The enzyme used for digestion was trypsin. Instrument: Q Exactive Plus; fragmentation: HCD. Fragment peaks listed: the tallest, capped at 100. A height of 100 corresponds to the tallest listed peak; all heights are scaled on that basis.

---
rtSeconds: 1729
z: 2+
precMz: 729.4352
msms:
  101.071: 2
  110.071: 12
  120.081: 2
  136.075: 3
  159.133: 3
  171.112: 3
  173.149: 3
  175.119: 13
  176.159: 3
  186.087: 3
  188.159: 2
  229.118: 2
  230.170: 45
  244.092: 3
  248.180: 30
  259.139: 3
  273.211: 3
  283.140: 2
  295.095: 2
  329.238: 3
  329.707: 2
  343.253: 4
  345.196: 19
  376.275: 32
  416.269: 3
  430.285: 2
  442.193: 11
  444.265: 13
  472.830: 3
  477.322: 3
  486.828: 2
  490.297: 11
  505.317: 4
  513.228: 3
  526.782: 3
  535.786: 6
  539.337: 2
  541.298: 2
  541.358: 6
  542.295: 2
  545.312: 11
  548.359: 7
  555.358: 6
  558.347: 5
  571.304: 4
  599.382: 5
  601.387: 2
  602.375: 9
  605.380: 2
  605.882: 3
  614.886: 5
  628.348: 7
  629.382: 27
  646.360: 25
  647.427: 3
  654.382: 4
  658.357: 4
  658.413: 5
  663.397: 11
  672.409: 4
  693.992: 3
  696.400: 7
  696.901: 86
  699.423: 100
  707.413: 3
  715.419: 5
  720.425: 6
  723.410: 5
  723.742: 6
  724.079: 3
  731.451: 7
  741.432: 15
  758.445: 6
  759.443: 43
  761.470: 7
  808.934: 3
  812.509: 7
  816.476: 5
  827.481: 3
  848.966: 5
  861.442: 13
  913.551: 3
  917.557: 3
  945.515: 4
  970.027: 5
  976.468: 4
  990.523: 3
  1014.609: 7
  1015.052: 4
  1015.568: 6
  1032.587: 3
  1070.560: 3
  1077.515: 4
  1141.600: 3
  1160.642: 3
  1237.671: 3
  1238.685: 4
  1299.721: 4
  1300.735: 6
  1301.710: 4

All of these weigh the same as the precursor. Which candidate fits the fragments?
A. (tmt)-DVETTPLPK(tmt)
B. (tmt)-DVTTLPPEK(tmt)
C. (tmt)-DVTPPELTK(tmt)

Option B. Matched b and y ions stand at 4 for A, 12 for B and 7 for C.

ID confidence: near certain
Marked peaks: 230.170 [tag ion] | 345.196 [b1+] | 376.275 [y1+] | 416.269 [a2+] | 444.265 [b2+] | 505.317 [y2+] | 545.312 [b3+] | 602.375 [y3+] | 628.348 [b4-H2O+] | 646.360 [b4+] | 699.423 [y4+] | 720.425 [p-H2O++] | 731.451 [a5+] | 741.432 [b5-H2O+] | 759.443 [b5+] | 812.509 [y5+] | 913.551 [y6+] | 1014.609 [y7+]